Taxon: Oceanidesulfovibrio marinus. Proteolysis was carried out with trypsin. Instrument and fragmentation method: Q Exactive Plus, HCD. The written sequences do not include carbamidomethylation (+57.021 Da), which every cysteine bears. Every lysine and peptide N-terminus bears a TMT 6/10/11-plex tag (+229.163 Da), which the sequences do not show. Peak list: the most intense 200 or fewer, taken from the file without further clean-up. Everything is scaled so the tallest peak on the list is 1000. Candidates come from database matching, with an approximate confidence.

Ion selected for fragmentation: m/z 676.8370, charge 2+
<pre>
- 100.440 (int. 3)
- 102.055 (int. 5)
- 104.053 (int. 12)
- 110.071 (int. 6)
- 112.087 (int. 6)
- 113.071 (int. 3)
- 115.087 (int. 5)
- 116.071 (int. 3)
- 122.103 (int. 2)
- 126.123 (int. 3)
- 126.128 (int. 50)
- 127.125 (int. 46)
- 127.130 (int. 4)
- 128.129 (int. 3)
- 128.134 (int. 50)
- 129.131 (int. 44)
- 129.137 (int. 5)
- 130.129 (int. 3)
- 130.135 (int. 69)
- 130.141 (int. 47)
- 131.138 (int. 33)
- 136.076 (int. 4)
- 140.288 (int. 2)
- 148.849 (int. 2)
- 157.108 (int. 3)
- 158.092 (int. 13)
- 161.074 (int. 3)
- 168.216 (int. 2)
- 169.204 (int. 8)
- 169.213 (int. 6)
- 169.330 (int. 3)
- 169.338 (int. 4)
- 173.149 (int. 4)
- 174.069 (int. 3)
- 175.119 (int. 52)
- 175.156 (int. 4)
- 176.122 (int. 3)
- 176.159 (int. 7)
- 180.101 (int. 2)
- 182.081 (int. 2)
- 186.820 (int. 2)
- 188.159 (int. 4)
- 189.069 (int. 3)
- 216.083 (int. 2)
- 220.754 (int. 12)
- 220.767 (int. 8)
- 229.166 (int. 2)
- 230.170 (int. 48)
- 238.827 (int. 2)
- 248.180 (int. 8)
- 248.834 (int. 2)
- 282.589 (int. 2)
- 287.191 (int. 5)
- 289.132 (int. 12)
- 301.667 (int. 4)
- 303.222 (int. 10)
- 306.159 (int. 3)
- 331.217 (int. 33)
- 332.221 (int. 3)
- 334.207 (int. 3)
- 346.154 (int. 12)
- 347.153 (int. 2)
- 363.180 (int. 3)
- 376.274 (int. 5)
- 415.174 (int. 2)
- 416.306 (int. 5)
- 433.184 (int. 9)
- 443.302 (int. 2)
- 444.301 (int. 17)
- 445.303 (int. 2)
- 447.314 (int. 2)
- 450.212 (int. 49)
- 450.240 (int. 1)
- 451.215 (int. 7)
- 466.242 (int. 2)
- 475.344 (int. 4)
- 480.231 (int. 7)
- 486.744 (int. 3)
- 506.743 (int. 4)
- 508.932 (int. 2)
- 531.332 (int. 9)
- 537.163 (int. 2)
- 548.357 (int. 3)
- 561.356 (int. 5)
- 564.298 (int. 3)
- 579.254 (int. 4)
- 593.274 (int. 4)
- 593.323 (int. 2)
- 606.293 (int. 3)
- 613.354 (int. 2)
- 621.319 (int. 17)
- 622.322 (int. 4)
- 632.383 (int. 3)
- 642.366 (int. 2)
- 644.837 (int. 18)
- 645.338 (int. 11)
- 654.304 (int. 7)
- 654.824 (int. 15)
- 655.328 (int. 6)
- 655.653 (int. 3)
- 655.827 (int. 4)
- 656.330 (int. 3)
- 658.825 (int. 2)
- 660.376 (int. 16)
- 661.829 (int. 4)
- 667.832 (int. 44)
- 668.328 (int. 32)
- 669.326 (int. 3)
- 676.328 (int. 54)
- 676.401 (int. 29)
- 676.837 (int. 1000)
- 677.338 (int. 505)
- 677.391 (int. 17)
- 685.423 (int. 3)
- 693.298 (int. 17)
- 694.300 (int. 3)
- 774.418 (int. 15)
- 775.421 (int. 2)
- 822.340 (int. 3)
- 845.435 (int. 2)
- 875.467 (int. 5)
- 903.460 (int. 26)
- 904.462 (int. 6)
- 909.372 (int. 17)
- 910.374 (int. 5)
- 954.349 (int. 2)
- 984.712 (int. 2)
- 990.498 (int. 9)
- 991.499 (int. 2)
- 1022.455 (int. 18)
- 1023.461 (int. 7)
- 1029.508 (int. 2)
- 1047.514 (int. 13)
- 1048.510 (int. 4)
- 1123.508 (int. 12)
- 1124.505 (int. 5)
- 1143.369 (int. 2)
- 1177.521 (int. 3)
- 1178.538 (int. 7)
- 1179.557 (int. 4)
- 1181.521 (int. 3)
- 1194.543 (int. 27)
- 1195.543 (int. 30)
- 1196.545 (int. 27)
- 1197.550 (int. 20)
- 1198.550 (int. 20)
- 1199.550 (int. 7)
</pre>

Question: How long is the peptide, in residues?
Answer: It contains 10 residues.

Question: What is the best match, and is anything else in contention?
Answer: TISENESGMR
Certainty: 0.99

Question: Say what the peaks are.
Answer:
102.055	E immonium
104.053	M immonium
112.087	R-NH3 immonium
126.123	tag reporter
126.128	tag reporter
127.125	tag reporter
127.130	tag reporter
128.129	tag reporter
128.134	tag reporter
129.131	tag reporter
129.137	tag reporter
130.129	tag reporter
130.135	tag reporter
130.141	tag reporter
131.138	tag reporter
157.108	y1-H2O
158.092	y1-NH3
161.074	GM-CO internal
175.119	y1
176.122	y1 iso1
189.069	GM internal
230.170	tag ion
289.132	y2-NH3
303.222	a1
306.159	y2
331.217	b1
332.221	b1 iso1
346.154	y3-NH3
363.180	y3
416.306	a2
433.184	y4-NH3
444.301	b2
445.303	b2 iso1
450.212	y4
451.215	y4 iso1
531.332	b3
579.254	y5
632.383	a4
642.366	b4-H2O
660.376	b4
667.832	p-H2O++
668.328	p-H2O++ iso1
676.837	p++
677.338	p++ iso1
693.298	y6
694.300	y6 iso1
774.418	b5
775.421	b5 iso1
822.340	y7
875.467	a6
903.460	b6
904.462	b6 iso1
909.372	y8
910.374	y8 iso1
990.498	b7
991.499	b7 iso1
1022.455	y9
1023.461	y9 iso1
1029.508	b8-H2O
1047.514	b8
1048.510	b8 iso1

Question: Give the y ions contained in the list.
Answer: y1, y2, y3, y4, y5, y6, y7, y8 and y9.

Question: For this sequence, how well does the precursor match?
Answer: Error in ppm: -0.8 (calculated m/z 676.8375).

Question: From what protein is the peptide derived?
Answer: Ribosome hibernation promoting factor (raiA, A0A6P1ZEK0), residues 112 to 121.

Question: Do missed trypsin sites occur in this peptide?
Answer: It has none.